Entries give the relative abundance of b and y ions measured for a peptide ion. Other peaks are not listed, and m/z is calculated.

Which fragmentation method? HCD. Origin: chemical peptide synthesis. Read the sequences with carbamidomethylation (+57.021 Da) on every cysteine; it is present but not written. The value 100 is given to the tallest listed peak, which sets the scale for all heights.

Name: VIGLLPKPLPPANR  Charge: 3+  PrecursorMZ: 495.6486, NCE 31
175.119	7	y1
213.160	23	b2
270.181	13	b3
277.656	21	y5(2+)
360.199	2	y3
382.724	10	y7(2+)
383.265	4	b4
446.772	6	y8(2+)
457.252	25	y4
495.298	41	y9(2+)
551.840	15	y10(2+)
554.305	41	y5
608.382	2	y11(2+)
636.893	100	y12(2+)
667.389	5	y6
693.435	16	y13(2+)
764.441	92	y7
892.536	6	y8
931.634	2	b9
989.589	34	y9

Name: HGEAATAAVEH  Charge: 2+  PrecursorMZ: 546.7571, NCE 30
156.077	100	y1
195.088	34	b2
285.119	38	y2
324.130	11	b3
355.167	6	b8(2+)
384.188	13	y3
395.167	8	b4
455.225	7	y4
466.204	13	b5
526.262	9	y5
567.252	5	b6
627.310	7	y6
638.289	13	b7
698.347	8	y7
709.326	40	b8
769.384	11	y8
808.395	28	b9
898.427	13	y9
937.437	50	b10
955.448	35	y10

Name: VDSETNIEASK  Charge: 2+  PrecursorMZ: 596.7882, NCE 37
147.113	24	y1
215.103	100	b2
234.145	38	y2
302.135	15	b3
305.182	65	y3
434.225	78	y4
547.309	31	y5
661.352	30	y6
762.399	74	y7
891.442	18	y8
978.474	59	y9
1093.501	37	y10